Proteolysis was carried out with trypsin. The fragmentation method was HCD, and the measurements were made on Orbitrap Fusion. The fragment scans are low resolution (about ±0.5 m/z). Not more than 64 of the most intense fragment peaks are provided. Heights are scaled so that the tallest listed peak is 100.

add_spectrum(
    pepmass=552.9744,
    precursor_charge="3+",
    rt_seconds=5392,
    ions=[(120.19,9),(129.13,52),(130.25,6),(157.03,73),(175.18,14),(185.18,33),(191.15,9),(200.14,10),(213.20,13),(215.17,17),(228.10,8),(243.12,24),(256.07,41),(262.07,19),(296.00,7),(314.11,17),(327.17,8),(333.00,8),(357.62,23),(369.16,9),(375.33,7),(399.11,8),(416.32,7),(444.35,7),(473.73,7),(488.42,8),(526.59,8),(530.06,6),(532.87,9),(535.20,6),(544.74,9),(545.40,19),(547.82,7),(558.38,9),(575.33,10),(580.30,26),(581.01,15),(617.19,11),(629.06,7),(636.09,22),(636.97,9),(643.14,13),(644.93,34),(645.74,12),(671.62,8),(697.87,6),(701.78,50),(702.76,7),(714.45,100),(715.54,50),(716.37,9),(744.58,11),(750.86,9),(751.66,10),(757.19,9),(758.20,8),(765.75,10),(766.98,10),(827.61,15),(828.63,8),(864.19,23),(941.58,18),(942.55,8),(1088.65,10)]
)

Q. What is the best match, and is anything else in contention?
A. [Carbamyl]-LVIEAFNLPENAKR [strong, 85%]

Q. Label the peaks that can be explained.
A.
175.18 y1
488.42 y4
617.19 y5
714.45 y6
827.61 y7
941.58 y8
1088.65 y9
544.74 y9 2+
580.30 y10 2+
644.93 y11 2+
701.78 y12 2+
750.86 y13 2+
157.03 b1
256.07 b2
369.16 b3
185.18 b3 2+
636.09 y11-H2O 2+
129.13 a1
228.10 a2
120.19 F immonium
715.54 y6 isotope
828.63 y7 isotope
942.55 y8 isotope

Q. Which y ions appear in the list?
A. y1, y4, y5, y6, y7, y8, y9, y10, y11, y12 and y13.

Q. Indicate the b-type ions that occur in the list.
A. b1, b2 and b3.